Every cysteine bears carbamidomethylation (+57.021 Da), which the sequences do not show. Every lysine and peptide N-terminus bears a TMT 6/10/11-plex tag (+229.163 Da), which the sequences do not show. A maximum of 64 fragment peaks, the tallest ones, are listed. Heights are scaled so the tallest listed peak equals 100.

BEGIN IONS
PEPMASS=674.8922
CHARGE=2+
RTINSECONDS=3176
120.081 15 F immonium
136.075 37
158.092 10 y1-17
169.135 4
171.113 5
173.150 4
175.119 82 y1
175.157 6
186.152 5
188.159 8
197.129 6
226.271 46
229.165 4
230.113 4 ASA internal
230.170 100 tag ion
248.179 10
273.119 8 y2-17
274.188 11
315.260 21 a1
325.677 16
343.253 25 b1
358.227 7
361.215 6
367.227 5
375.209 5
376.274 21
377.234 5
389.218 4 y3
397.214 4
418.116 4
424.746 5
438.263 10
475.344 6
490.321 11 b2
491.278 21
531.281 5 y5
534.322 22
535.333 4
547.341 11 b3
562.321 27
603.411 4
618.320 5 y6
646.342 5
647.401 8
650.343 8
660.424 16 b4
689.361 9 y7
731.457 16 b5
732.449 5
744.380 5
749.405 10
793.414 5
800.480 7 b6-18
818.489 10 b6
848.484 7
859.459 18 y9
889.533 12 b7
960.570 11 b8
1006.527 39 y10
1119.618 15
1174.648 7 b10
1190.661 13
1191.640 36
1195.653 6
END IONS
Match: LFGLASAAVDR [0.99]
Modified residues: only the fixed ones | Formula: C58[13C]4H102N15[15N]O17 | Theoretical neutral mass: 1347.7713 Da | Precursor error: -1.1 ppm | Explained intensity: 51% | Bond coverage: 9 of 10 | From protein: Conserved oligomeric Golgi complex subunit 7 (COG7, P83436) | Protein's organism: Homo sapiens | Measured neutral mass: 1347.770 Da | Residues whose order the peaks leave open: V9-D10

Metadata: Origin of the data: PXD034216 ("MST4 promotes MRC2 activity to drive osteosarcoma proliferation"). Source organism: Homo sapiens. Conditions of this sample: strain: SaOS-2; material: osteosarcoma cells; tmt mix: MST4 overexpression and empty vector control, three replicates each. Proteins were proteolysed with trypsin. Fragmentation by HCD; spectra measured on Orbitrap Fusion.